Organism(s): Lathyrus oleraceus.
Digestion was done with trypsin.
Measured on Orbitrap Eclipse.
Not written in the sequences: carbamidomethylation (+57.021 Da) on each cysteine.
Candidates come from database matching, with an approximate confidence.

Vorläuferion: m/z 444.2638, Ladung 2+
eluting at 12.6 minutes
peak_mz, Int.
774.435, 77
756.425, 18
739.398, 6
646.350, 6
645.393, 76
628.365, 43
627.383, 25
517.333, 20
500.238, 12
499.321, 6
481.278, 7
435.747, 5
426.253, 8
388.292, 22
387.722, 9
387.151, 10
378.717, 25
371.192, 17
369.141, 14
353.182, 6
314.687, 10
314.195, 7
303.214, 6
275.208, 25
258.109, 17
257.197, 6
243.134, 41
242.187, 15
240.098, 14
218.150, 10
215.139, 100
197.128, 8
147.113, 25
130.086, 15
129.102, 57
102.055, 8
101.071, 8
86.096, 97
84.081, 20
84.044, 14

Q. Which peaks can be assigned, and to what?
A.
ion	m/z
y1	147.113
y2	275.208
y3	388.292
y4	517.333
y5	645.393
y6	774.435
y6^2	387.722
b2	243.134
b3	371.192
b4	500.238
y1-H2O	129.102
y1-NH3	130.086
y2-H2O	257.197
y4-H2O	499.321
y5-H2O	627.383
y5-NH3	628.365
y5-H2O^2	314.195
y5-NH3^2	314.687
y6-H2O	756.425
y6-H2O^2	378.717
b3-H2O	353.182
a2	215.139
precursor-NH3^2	435.747
internal-EQ-H2O	240.098
internal-LK	242.187
internal-EQ	258.109
internal-EQE-H2O	369.141
internal-EQE	387.151
E-H2O immonium	84.044
K-NH3 immonium	84.081
L/I immonium	86.096
Q immonium	101.071
E immonium	102.055

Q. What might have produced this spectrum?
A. LEQELKK
Match probability: 99%
Could also be: n/a

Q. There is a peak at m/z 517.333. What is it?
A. The ion observed at m/z 517.333 is y4. It represents the last 4 residues (ELKK), charge 1+.